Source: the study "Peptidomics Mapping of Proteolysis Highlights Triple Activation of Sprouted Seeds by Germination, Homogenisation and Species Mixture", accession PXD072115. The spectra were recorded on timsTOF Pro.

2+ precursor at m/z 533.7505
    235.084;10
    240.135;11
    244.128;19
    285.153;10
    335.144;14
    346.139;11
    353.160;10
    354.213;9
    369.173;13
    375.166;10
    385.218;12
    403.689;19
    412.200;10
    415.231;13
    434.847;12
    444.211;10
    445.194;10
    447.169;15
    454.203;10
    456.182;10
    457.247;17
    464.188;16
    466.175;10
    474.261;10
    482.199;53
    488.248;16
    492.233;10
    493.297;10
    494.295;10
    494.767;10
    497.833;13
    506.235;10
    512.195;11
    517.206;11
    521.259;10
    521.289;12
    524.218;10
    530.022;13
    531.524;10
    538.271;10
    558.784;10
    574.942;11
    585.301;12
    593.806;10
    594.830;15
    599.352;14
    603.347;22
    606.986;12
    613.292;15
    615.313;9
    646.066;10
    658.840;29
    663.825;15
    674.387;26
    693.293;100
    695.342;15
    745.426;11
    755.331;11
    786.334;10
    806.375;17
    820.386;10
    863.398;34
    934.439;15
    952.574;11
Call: NHTEPGGLGAN (0.99)
Molecular formula: C43H67N15O17 | Precursor error: +2.4 ppm | Matched intensity: 34% | Bonds covered: 7 of 10 | Termini: one end was not made by the enzyme | Order taken from the database: N1-T3
Labelled peaks:
    235.084;10 <b2-NH3>
    240.135;11 <?>
    244.128;19 <?>
    285.153;10 <?>
    335.144;14 <b3-H2O>
    346.139;11 <?>
    353.160;10 <b3>
    354.213;9 <?>
    369.173;13 <?>
    375.166;10 <?>
    385.218;12 <?>
    403.689;19 <b8++>
    412.200;10 <?>
    415.231;13 <?>
    434.847;12 <?>
    444.211;10 <?>
    445.194;10 <?>
    447.169;15 <?>
    454.203;10 <a4>
    456.182;10 <?>
    457.247;17 <?>
    464.188;16 <b4-H2O>
    466.175;10 <?>
    474.261;10 <?>
    482.199;53 <b4>
    488.248;16 <y6>
    492.233;10 <?>
    493.297;10 <?>
    494.295;10 <?>
    494.767;10 <?>
    497.833;13 <?>
    506.235;10 <?>
    512.195;11 <?>
    517.206;11 <?>
    521.259;10 <?>
    521.289;12 <?>
    524.218;10 <?>
    530.022;13 <?>
    531.524;10 <?>
    538.271;10 <?>
    558.784;10 <?>
    574.942;11 <?>
    585.301;12 <y7>
    593.806;10 <?>
    594.830;15 <?>
    599.352;14 <?>
    603.347;22 <?>
    606.986;12 <?>
    613.292;15 <?>
    615.313;9 <?>
    646.066;10 <?>
    658.840;29 <?>
    663.825;15 <?>
    674.387;26 <?>
    693.293;100 <b7>
    695.342;15 <?>
    745.426;11 <?>
    755.331;11 <?>
    786.334;10 <?>
    806.375;17 <b8>
    820.386;10 <?>
    863.398;34 <b9>
    934.439;15 <b10>
    952.574;11 <?>